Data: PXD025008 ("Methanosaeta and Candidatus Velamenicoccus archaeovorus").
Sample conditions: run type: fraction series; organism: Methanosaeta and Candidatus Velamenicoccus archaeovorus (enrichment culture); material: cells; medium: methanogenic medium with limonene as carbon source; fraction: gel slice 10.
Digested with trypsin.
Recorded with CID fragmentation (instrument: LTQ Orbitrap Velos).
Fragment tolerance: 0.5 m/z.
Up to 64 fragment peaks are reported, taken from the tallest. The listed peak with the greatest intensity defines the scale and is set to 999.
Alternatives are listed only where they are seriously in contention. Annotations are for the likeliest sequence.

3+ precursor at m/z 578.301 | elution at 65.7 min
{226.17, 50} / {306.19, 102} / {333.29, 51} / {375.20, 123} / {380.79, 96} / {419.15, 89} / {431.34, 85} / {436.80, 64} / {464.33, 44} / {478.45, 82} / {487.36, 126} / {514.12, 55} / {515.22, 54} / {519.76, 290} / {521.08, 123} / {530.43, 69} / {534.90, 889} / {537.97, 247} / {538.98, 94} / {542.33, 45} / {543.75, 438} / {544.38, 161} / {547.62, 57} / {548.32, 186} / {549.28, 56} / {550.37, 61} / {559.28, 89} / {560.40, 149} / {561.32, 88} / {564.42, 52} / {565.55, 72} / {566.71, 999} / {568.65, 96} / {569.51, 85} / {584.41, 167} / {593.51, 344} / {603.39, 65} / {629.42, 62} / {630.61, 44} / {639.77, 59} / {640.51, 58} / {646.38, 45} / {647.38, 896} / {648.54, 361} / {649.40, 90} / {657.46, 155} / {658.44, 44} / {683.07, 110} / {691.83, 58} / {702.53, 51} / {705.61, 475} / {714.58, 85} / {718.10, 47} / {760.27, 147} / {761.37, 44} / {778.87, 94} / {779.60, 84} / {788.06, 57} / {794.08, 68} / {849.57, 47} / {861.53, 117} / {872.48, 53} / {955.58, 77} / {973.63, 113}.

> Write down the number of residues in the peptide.
Peptide length = 15 residues.

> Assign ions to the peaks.
ion	m/z
y(2) +WK	333.29
y(6)++	380.79
y(7) +T	861.53
y(7)++	431.34
y(10)++ +VPQ	593.51
y(12)++ +LE	714.58
y(13)++ +F	788.06
b(3) +TGF	306.19
b(4) +L	419.15
b(5) +E	548.32
b(8) +VPQ	872.48
b(8)++	436.80
b(9) +T	973.63
b(9)++	487.36
b(14)++	794.08
y(10)-H2O++	584.41
y(12)-H2O++	705.61
b(9)-H2O	955.58
b(9)-H2O++	478.45
b(10)-H2O++ or y(9)-H2O++	534.90
y(9)++ or b(10)++	543.75
y(5) or b(6)	647.38
b(5) 13C	549.28

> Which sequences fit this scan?
TGFLEVPQTIGQEWK
Confidence: 0.99

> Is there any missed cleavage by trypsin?
No missed sites.